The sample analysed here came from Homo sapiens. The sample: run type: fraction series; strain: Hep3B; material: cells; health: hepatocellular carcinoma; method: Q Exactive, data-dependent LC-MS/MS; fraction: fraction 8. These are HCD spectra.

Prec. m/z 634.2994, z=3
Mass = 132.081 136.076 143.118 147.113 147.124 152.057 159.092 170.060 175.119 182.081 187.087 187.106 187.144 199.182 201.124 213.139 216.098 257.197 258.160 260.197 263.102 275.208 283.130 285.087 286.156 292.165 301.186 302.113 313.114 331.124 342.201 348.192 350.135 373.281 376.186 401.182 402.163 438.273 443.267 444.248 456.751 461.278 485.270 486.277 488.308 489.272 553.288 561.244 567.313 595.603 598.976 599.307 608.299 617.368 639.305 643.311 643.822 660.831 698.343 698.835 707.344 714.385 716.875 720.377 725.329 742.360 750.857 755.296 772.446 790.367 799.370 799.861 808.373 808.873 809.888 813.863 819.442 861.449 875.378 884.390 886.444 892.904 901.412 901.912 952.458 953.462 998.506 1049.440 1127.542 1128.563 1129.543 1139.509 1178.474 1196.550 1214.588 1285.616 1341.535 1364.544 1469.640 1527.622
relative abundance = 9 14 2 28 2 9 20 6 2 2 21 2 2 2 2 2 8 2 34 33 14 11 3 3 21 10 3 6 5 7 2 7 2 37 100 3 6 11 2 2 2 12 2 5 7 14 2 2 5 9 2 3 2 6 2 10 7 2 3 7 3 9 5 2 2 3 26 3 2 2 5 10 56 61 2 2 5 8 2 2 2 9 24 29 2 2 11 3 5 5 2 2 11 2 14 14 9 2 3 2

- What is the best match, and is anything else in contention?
  VWDSQASEHFFEYKK
Confidence in the match: 0.99
Could also be: n/a

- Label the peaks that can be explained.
  147.113: y1; 275.208: y2; 438.273: y3; 567.313: y4; 714.385: y5; 861.449: y6; 998.506: y7; 1127.542: y8; 1214.588: y9; 1285.616: y10; 643.311: y10++; 707.344: y11++; 750.857: y12++; 808.373: y13++; 901.412: y14++; 286.156: b2; 401.182: b3; 257.197: y2-H2O; 698.343: y11-H2O++; 698.835: y11-NH3++; 799.370: y13-H2O++; 799.861: y13-NH3++; 892.904: y14-NH3++; 258.160: a2; 313.114: internal DSQ-H2O; 331.124: internal DSQ; 402.163: internal DSQA; 561.244: internal EHFF; 136.076: Imm-Y; 159.092: Imm-W; 808.873: y13++ iso1; 901.912: y14++ iso1

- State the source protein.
  Chitinase domain-containing protein 1 (CHID1, Q9BWS9), residues 333 to 347.

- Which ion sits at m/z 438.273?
  At m/z 438.273: y3, corresponding to the last 3 residues (YKK), charge 1+.